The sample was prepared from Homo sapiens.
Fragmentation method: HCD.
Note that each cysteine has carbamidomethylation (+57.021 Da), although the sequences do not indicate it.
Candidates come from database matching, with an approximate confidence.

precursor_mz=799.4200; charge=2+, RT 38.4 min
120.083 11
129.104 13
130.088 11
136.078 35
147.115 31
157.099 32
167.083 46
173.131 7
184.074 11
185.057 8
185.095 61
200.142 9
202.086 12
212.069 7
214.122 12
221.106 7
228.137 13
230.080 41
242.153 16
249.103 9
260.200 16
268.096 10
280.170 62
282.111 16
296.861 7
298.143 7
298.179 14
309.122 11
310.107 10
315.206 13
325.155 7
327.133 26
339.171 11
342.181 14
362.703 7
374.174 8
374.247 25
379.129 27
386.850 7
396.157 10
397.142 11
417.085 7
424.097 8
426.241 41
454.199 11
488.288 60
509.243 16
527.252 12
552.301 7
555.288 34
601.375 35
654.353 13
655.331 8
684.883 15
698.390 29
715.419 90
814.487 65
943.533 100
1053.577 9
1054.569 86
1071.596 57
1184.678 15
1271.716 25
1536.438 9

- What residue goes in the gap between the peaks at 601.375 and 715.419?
  The two peaks differ by 114.044; this matches asparagine (N), residue mass 114.043.

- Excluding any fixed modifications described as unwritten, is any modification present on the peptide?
  None to report.

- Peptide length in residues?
  Residues: 14.

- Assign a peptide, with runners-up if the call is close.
  - NDPSLQEVNLNNIK 0.99

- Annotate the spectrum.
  [(129.10, "y1-H2O"), (130.09, "y1-NH3"), (147.12, "y1"), (157.10, "internal PS-CO"), (167.08, "internal PS-H2O"), (185.10, "internal PS"), (200.14, "internal NL-CO"), (202.09, "a2"), (212.07, "b2-H2O"), (214.12, "internal VN"), (228.14, "internal NL"), (230.08, "b2"), (242.15, "internal LQ"), (260.20, "y2"), (280.17, "internal PSL-H2O"), (298.18, "internal PSL"), (309.12, "b3-H2O"), (310.11, "b3-NH3"), (327.13, "b3"), (342.18, "internal NLN"), (374.25, "y3"), (396.16, "b4-H2O"), (397.14, "b4-NH3"), (426.24, "internal PSLQ"), (488.29, "y4"), (509.24, "b5-H2O"), (527.25, "b5"), (555.29, "internal PSLQE"), (601.38, "y5"), (654.35, "internal PSLQEV"), (684.88, "y12++"), (698.39, "y6-NH3"), (715.42, "y6"), (814.49, "y7"), (943.53, "y8"), (1053.58, "y9-H2O"), (1054.57, "y9-NH3"), (1071.60, "y9"), (1184.68, "y10"), (1271.72, "y11")]

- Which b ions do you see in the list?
  b2, b3 and b5.

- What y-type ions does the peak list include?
  y1, y2, y3, y4, y5, y6, y7, y8, y9, y10, y11 and y12.

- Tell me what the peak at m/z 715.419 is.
  It is y6 at m/z 715.419: the last 6 residues (NLNNIK), charge 1+.